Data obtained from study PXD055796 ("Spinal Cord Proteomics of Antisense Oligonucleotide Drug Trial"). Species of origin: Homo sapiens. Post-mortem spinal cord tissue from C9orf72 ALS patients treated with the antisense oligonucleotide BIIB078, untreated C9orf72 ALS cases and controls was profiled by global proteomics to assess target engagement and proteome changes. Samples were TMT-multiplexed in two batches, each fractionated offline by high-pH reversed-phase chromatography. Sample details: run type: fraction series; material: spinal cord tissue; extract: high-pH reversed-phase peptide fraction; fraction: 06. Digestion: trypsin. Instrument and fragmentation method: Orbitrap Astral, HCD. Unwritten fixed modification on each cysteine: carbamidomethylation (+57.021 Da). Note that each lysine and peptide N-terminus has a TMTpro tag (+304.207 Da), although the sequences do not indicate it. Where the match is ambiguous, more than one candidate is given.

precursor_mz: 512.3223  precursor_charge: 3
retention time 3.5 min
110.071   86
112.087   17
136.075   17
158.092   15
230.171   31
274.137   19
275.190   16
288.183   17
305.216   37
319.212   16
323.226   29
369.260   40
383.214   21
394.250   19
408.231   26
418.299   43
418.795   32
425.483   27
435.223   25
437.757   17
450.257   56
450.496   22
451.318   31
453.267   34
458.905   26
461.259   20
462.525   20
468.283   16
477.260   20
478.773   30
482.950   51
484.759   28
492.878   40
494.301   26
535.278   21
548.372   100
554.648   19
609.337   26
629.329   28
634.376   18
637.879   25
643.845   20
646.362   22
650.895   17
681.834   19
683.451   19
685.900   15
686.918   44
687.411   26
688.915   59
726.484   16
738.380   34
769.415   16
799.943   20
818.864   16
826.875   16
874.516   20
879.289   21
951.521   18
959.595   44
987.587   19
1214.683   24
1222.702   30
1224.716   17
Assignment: RNELGLPK (90%)
Mods: only the fixed ones
Error: -2.4 ppm
Matched intensity: 19%
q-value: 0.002
Protein match: Proto-oncogene vav (VAV1, P15498)
Species: Homo sapiens
Measured neutral mass: 1533.945 Da
Residues the ladder does not order: R1-N2, E3-G5
Peak labels: y2+ = 548.372 | a6+ = 959.595 | cleaved tag = 305.216 | y1+ = 451.318 | b6++ = 494.301 | b5+ = 874.516 | b6+ = 987.587 | b5++ = 437.757 | b2++ = 288.183 | R-NH3 immonium = 112.087